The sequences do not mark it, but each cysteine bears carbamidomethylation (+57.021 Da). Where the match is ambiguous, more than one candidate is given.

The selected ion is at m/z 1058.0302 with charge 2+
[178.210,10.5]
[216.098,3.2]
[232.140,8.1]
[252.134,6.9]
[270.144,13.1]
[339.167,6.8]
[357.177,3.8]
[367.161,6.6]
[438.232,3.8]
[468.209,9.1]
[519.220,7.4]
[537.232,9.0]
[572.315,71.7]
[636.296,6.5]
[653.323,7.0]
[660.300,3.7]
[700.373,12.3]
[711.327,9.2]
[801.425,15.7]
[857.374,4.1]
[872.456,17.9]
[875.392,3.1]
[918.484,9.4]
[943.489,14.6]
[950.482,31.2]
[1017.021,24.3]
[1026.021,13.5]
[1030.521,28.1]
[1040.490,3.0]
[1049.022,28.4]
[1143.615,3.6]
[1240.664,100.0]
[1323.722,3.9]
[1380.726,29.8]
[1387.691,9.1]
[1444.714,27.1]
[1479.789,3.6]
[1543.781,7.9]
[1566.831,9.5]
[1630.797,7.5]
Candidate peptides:
1) QSPATSVGM[Oxidation]PLSAATQPGSVGR | 0.99
Formula: C87H147N27O32S | Bond coverage: 13 of 21
Peaks accounted for: 216.098 is b2 | 232.140 is y2 | 252.134 is PAT-H2O internal | 270.144 is PAT internal | 357.177 is SPAT internal | 367.161 is b4-NH3 | 468.209 is b5-NH3 | 572.315 is y6 | 653.323 is b7-H2O | 700.373 is y7 | 711.327 is b8-NH3 | 801.425 is y8 | 857.374 is b9-H2O | 872.456 is y9 | 875.392 is b9 | 918.484 is y20-CH4SO++ | 943.489 is y10 | 950.482 is y20++ | 1026.021 is p-CH4SO++ | 1030.521 is y11 | 1049.022 is p-H2O++ | 1143.615 is y12 | 1240.664 is y13 | 1380.726 is y15-CH4SO | 1387.691 is y14 | 1444.714 is y15 | 1479.789 is y16-CH4SO | 1566.831 is y17-CH4SO | 1630.797 is y17

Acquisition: Sample details: run type: standard; material: synthetic tryptic peptide pool. Measured on Orbitrap Fusion ETD (HCD). These are synthetic peptides, not a digest.